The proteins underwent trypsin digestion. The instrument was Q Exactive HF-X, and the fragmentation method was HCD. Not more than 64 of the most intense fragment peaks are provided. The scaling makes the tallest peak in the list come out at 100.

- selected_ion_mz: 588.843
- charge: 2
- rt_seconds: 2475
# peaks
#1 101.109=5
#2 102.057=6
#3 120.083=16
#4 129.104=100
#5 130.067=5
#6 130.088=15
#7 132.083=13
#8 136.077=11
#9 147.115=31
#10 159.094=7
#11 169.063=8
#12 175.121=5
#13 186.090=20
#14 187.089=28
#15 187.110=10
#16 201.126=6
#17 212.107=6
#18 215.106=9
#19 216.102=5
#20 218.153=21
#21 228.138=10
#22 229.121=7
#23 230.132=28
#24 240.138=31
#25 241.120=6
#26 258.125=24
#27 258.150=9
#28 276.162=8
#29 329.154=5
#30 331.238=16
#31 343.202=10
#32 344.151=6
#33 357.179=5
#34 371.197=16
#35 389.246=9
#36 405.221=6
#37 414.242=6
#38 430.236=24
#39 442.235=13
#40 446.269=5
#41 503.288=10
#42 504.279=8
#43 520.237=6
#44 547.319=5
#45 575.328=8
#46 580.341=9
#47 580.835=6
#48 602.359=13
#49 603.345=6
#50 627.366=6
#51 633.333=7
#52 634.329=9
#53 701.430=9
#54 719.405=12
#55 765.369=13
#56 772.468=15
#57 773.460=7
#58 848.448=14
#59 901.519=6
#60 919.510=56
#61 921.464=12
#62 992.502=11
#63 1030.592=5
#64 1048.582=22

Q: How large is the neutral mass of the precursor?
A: With 1.00728 as the proton mass, (m/z − 1.00728) × 2 = 1175.671 Da.

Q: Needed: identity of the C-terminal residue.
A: Lysine, written K.

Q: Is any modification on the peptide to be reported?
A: The answer is no.

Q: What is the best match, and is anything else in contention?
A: KEFAVVNLEK (99%)

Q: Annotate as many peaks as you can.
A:
- 129.104: y1-H2O+
- 147.115: y1+
- 240.138: b2-H2O+
- 1048.582: y9+
- 120.083: imm F
- 772.468: y7+
- 130.088: y1-NH3+
- 602.359: y5+
- 503.288: y4+
- 389.246: y3+
- 701.430: y6+
- 258.150: b2+
- 575.328: b5+
- 276.162: y2+
- 241.120: b2-NH3+
- 102.057: imm E
- 405.221: b3+
- 901.519: b8+
- 101.109: a1+
- 357.179: int NLE

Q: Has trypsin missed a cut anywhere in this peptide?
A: Uncut after K1; total 1.

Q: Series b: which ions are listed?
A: b2, b3, b5 and b8.